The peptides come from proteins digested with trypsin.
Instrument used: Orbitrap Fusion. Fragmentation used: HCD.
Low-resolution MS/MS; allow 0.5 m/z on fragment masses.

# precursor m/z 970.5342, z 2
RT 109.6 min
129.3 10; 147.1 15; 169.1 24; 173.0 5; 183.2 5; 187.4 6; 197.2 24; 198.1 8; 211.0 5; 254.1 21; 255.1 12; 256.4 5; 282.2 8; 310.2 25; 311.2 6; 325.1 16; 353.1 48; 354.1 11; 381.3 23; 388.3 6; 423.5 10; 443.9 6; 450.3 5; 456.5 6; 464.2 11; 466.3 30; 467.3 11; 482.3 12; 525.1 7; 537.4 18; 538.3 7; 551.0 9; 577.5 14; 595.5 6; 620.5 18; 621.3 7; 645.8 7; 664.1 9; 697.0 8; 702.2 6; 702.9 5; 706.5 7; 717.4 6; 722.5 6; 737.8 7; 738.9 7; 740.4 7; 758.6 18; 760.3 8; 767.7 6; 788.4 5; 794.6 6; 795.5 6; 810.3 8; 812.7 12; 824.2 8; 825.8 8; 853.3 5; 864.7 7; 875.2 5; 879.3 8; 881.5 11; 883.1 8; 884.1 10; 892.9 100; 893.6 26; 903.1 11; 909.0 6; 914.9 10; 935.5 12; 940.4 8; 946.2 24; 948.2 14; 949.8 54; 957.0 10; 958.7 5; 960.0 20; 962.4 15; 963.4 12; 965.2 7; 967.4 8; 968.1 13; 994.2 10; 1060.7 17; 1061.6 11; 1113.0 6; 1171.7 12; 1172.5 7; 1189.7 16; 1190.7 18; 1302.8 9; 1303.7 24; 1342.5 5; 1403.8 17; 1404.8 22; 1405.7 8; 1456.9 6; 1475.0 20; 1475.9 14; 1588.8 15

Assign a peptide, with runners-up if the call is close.
[+43.0058]-LPVLATLEDLDEEALKK [90%]

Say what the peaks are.
129.3 is a1 or y1-H2O, 147.1 is y1, 254.1 is b2, 325.1 is a3, 353.1 is b3, 354.1 is b3 iso1, 388.3 is y3, 466.3 is b4, 467.3 is b4 iso1, 537.4 is b5, 538.3 is b5 iso1, 595.5 is y10 2+, 620.5 is b6-H2O, 621.3 is b6-H2O iso1, 717.4 is y6, 794.6 is y14 2+, 892.9 is y16 2+, 1060.7 is y9, 1061.6 is y9 iso1, 1171.7 is y10-H2O, 1189.7 is y10, 1302.8 is y11, 1403.8 is y12, 1456.9 is y13-H2O, 1475.0 is y13, 1475.9 is y13 iso1

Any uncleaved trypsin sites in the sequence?
No cut occurred after K16, so the count is 1.

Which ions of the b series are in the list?
b2, b3, b4 and b5.

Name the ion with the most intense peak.
The peak at m/z 892.9 is assigned to y16 2+, which represents the last 16 residues (PVLATLEDLDEEALKK), charge 2+.

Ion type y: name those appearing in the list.
y1, y3, y6, y9, y10, y11, y12, y13, y14 and y16.